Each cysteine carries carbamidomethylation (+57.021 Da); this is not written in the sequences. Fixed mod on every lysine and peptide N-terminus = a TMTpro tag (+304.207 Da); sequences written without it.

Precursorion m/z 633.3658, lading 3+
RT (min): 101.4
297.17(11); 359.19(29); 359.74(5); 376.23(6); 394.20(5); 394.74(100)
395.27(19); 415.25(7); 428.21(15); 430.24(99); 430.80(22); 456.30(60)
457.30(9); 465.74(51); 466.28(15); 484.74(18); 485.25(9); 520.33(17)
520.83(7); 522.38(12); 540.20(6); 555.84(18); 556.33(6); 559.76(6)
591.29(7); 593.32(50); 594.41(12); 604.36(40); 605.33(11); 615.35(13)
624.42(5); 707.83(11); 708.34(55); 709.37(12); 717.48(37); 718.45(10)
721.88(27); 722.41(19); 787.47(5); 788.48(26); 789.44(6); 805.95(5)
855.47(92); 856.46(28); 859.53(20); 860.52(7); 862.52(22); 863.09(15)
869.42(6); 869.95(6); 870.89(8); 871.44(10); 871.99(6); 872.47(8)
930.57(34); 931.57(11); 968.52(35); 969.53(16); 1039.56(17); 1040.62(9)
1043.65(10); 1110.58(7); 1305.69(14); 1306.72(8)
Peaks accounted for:
mz,ion
394.74,y11+++ or b5++
430.24,b6++
855.47,y7
456.30,y4
708.34,y6
465.74,b7++
593.32,y5
604.36,b3
717.48,b4
968.52,y8
930.57,b7
359.19,y3
856.46,y7 isotope
721.88,b11++
788.48,b5
862.52,b14++
859.53,b6
555.84,y10++
484.74,y8++
1039.56,y9
520.33,y9++
969.53,y8 isotope
428.21,y7++
1305.69,b10
594.41,y5 isotope
709.37,y6 isotope
522.38,b8++
931.57,b7 isotope
297.17,y5++
605.33,b3 isotope
718.45,b4 isotope
1043.65,b8
457.30,y4 isotope
1040.62,y9 isotope
1306.72,b10 isotope
591.29,y11++
1110.58,y10
860.52,b6 isotope
789.44,b5 isotope
376.23,b1
805.95,b13++
Candidate peptides: {"ALDLAAALFDHPALR": "firm, 99%"}
PTMs: only the fixed ones; Molecular formula: C81[13C]7H141N21[15N]2O23; Calculated monoisotopic mass: 1897.0746 Da; Precursor error: +0.5 ppm; Intensity explained: 83%; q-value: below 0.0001; From protein: Ferric iron reductase (KY5_7366, A0A291QLN1); Protein positions: 208-222; Protein's organism: Streptomyces formicae; Residues whose order the peaks leave open: L2-D3

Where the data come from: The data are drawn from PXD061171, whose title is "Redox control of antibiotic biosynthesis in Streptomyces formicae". The sample analysed here came from Streptomyces formicae. Experimental condition: material: whole-cell biomass; medium: SFM agar; time: 5 days growth. Digest: trypsin. The fragmentation method was CID, and the measurements were made on Orbitrap Eclipse. Fragments were measured at unit resolution, so match them within 0.5 m/z.